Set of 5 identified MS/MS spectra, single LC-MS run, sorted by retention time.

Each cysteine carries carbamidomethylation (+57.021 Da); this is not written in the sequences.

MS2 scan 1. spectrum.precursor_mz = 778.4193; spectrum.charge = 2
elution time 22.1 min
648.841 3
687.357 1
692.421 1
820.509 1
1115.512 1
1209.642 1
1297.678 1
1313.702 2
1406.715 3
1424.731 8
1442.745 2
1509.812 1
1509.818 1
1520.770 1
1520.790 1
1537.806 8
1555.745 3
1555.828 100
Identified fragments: 1115.512 is y9; 692.421 is b6; 820.509 is b7; 1209.642 is b10; 648.841 is b11(2+); 1424.731 is b12; 1406.715 is b12-H2O; 1555.828 is prec
Candidate: ALKKNHKEEMSQL
Estimated confidence: high
Runners-up: none found
Modifications: none; Formula: C66H114N20O21S; Theoretical neutral mass: 1554.8188 Da; Error: +3.4 ppm; Neutral mass: 1554.824 Da; Residues the ladder does not order: A1-K4, N5-H6, E8-M10

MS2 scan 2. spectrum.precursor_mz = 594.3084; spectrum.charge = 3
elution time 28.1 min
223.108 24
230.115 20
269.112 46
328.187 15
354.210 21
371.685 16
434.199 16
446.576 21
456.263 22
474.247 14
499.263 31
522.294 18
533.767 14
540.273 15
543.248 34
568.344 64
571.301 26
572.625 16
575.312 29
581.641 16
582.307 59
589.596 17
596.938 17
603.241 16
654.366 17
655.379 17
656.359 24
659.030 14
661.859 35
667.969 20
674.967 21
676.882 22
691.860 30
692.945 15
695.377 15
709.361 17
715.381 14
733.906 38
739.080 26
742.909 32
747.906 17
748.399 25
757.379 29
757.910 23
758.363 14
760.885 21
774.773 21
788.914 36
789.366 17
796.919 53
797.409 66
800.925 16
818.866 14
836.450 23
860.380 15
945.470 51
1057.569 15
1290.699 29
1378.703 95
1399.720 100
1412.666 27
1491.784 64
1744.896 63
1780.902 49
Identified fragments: 269.112 is y2; 836.450 is y7; 1378.703 is y13; 1491.784 is y14; 796.919 is y15(2+); 945.470 is b10; 1399.720 is b14; 474.247 is y8-H2O(2+); 371.685 is b8-NH3(2+); 691.860 is b14-NH3(2+); 747.906 is b15-H2O(2+); 748.399 is b15-NH3(2+); 1780.902 is prec; 568.344 is internal PKQTI; 655.379 is internal PKQTIS
Candidate: STTIGGKNGEPKQTISY
Estimated confidence: high
Runners-up: none found
Modifications: none; Formula: C76H125N21O28; Theoretical neutral mass: 1779.9003 Da; Error: +1.7 ppm; Neutral mass: 1779.903 Da; Residues the ladder does not order: S1-T2, G5-E10, P11-T14, S16-Y17

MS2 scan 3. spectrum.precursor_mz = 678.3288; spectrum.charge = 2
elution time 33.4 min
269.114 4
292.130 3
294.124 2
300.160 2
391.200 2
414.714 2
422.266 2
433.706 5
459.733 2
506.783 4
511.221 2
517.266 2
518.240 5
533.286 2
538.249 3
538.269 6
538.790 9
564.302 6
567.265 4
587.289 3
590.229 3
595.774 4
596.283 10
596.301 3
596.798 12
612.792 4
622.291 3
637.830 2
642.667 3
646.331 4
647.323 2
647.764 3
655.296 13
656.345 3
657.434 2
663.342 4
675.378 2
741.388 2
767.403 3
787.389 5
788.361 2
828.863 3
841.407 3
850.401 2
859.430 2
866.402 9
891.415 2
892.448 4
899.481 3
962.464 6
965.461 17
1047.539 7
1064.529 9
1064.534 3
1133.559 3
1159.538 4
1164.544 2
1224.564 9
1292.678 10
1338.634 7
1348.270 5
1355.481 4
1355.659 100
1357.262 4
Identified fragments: 292.130 is y2; 391.200 is y3; 518.240 is b4; 655.296 is b5; 866.402 is b7; 433.706 is b7(2+); 965.461 is b8; 1064.529 is b9; 1224.564 is b10; 612.792 is b10(2+); 587.289 is y5-NH3; 646.331 is prec-CH4SO(2+); 1355.659 is prec
Candidate: RVM[Oxidation]DHPNVVCL
Estimated confidence: high
Runners-up: none found
Modifications: oxidation on M3; Formula: C56H94N18O17S2; Theoretical neutral mass: 1354.6486 Da; Error: -4.1 ppm; Neutral mass: 1354.643 Da; Residues the ladder does not order: R1-D4, P6-N7

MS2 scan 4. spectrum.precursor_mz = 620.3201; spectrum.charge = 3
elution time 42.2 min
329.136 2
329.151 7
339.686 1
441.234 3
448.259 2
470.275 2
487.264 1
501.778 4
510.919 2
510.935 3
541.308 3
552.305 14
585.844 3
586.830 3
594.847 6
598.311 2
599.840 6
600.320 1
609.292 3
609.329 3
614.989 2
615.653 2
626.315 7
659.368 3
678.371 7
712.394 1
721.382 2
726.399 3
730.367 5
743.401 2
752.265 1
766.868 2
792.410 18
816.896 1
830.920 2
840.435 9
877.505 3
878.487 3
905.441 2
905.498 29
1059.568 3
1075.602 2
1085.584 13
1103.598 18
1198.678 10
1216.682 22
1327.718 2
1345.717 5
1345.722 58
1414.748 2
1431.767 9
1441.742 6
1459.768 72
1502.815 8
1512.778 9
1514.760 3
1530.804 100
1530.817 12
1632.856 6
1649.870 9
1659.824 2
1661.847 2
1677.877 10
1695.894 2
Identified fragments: 329.151 is y2; 470.275 is b4; 541.308 is b5; 678.371 is b6; 339.686 is b6(2+); 792.410 is b7; 905.498 is b8; 501.778 is b9(2+); 1103.598 is b10; 552.305 is b10(2+); 1216.682 is b11; 1345.722 is b12; 1459.768 is b13; 1530.804 is b14; 1677.877 is b15; 1085.584 is b10-H2O; 1198.678 is b11-H2O; 599.840 is b11-H2O(2+); 1327.718 is b12-H2O; 1441.742 is b13-H2O; 721.382 is b13-H2O(2+); 1512.778 is b14-H2O; 830.920 is b15-NH3(2+); 877.505 is a8; 1075.602 is a10; 1431.767 is a13; 1502.815 is a14; 1649.870 is a15; 441.234 is internal PTIE; 626.315 is internal PTIENA
Candidate: RLAEAHNLPTIENAFY
Estimated confidence: very high
Runners-up: none found
Modifications: none; Formula: C84H127N23O25; Theoretical neutral mass: 1857.9373 Da; Error: +0.6 ppm; Neutral mass: 1857.938 Da; Residues the ladder does not order: R1-E4

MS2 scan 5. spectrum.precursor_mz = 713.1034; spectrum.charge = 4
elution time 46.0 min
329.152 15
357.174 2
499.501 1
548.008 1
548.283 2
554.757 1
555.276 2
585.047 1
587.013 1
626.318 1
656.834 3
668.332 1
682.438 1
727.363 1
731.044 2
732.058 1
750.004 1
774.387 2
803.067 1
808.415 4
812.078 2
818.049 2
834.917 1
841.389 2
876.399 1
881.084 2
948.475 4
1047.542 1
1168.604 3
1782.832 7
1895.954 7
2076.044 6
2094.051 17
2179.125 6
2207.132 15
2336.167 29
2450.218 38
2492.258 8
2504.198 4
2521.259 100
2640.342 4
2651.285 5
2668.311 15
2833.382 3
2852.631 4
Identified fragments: 329.152 is y2; 834.917 is b15(2+); 1782.832 is b16; 1895.954 is b17; 948.475 is b17(2+); 2094.051 is b19; 1047.542 is b19(2+); 2207.132 is b20; 2336.167 is b21; 1168.604 is b21(2+); 2450.218 is b22; 2521.259 is b23; 2668.311 is b24; 727.363 is b7-H2O; 2076.044 is b19-H2O; 2504.198 is b23-NH3; 2651.285 is b24-NH3; 2640.342 is a24; 555.276 is internal PTIEN; 626.318 is internal PTIENA
Candidate: RSTSEIAMDRLAEAHNLPTIENAFY
Estimated confidence: high
Runners-up: none found
Modifications: none; Formula: C123H193N35O41S; Theoretical neutral mass: 2848.3814 Da; Error: +1.1 ppm; Neutral mass: 2848.384 Da; Residues the ladder does not order: R1-H15, P18-T19

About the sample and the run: organism=Arabidopsis thaliana. The study maps in vitro phosphorylation sites of the Arabidopsis phosphatase BSU1 (Kelch domain, phosphatase domain and full-length protein) expressed in baculovirus-infected insect cells. The proteins were analysed alone (control) or after incubation with the GSK3 kinase BIN2 expressed in E. coli, with ATP and MgCl2. Recombinant proteins run on SDS-PAGE, Coomassie-stained bands excised and digested with trypsin or chymotrypsin; nano-LC C18 reversed-phase separation with data-dependent MS/MS on a timsTOF Pro (PASEF) or Orbitrap Fusion (HCD, ion trap MS2). The proteins were cleaved with chymotrypsin.